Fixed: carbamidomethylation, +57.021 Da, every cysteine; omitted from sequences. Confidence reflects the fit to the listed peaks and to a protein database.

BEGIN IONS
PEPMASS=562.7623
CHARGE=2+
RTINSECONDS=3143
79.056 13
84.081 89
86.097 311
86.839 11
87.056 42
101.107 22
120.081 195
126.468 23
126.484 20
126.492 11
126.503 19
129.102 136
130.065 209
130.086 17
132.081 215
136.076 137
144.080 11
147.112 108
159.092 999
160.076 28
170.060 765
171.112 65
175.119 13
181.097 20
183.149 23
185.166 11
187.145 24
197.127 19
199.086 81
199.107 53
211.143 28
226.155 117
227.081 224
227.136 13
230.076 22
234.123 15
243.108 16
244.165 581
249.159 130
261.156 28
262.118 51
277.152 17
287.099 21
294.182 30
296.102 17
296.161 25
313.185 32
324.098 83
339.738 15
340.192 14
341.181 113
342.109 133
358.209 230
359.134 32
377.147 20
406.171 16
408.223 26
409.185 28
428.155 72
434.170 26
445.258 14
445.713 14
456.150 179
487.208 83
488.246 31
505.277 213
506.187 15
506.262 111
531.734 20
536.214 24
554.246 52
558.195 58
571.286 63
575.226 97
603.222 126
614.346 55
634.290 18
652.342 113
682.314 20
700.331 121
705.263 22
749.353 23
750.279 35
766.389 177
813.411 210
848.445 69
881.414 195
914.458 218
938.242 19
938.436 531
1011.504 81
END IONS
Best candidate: WGDNFFNPK (0.99)
Formula: C54H69N13O14 | Matched intensity: 51% | Bond coverage: 8 of 8 | Protein: Elongation factor 2 (SMACR_00852, A0A8S9A7J5) | Location: 247-255 | Taxon: Sordaria macrospora | Neutral mass: 1123.510 Da
Identified fragments: Imm-K-NH3 at 84.081, Imm-N at 87.056, Imm-K at 101.107, Imm-F at 120.081, y1-H2O at 129.102, y1-NH3 at 130.086, y1 at 147.112, Imm-W at 159.092, y2-H2O at 226.155, y2-NH3 at 227.136, internal DN at 230.076, internal NF-CO at 234.123, y2 at 244.165, internal NF at 262.118, internal GDN at 287.099, y3-NH3 at 341.181, y3 at 358.209, b3 at 359.134, internal DNF at 377.147, internal NFF at 409.185, b4-NH3 at 456.150, y4-NH3 at 488.246, y4 at 505.277, precursor-NH3^2+ at 554.246, b5-NH3 at 603.222, y5 at 652.342, y6-NH3 at 749.353, y6 at 766.389, y7 at 881.414, y8 at 938.436

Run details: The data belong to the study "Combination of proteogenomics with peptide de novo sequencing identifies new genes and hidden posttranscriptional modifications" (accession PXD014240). Species sampled: Sordaria macrospora. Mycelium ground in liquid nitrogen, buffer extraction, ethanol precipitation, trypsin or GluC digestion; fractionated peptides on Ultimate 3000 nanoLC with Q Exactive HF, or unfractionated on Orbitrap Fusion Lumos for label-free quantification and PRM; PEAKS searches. Sample details: strain: R19027 (wild type); genotype: wild type; genome: PRJNA391581; material: mycelium; time: 7 days; medium: BMM liquid medium; method: trypsin digestion, pH 8. The digest was prepared with trypsin.